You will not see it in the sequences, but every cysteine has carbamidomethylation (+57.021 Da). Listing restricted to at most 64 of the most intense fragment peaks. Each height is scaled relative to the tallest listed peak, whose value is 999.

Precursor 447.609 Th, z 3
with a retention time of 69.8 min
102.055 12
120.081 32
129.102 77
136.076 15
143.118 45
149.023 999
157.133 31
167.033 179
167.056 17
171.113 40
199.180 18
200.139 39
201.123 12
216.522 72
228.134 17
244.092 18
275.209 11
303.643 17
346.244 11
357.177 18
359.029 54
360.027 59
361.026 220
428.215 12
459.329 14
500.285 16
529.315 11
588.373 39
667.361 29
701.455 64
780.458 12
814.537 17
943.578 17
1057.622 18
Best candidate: VALNEIIEIAKK - highly likely, 90%
Calculated mass: 1339.8075 Da
Cleavages seen: 9 of 11
Precursor neutral mass: 1339.805 Da
Residues whose order the peaks leave open: V1-A2
Fragment ions:
102.055 12 imm(E)
120.081 32 ?
129.102 77 y1-H2O
136.076 15 ?
143.118 45 a2
149.023 999 ?
157.133 31 ?
167.033 179 ?
167.056 17 ?
171.113 40 b2
199.180 18 ?
200.139 39 ?
201.123 12 ?
216.522 72 ?
228.134 17 ?
244.092 18 ?
275.209 11 y2
303.643 17 ?
346.244 11 y3
357.177 18 ?
359.029 54 ?
360.027 59 ?
361.026 220 ?
428.215 12 ?
459.329 14 y4
500.285 16 ?
529.315 11 y9++
588.373 39 y5
667.361 29 ?
701.455 64 y6
780.458 12 ?
814.537 17 y7
943.578 17 y8
1057.622 18 y9

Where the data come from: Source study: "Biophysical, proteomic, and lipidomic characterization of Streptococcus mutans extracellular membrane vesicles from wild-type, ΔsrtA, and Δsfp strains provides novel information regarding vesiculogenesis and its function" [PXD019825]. Sampled organism(s): Streptococcus mutans serotype C. Recorded for this sample: material: cytoplasmic membrane; medium: Terleckyj defined medium; genotype: sfp deletion. The proteins underwent trypsin digestion. Spectra from Q Exactive HF.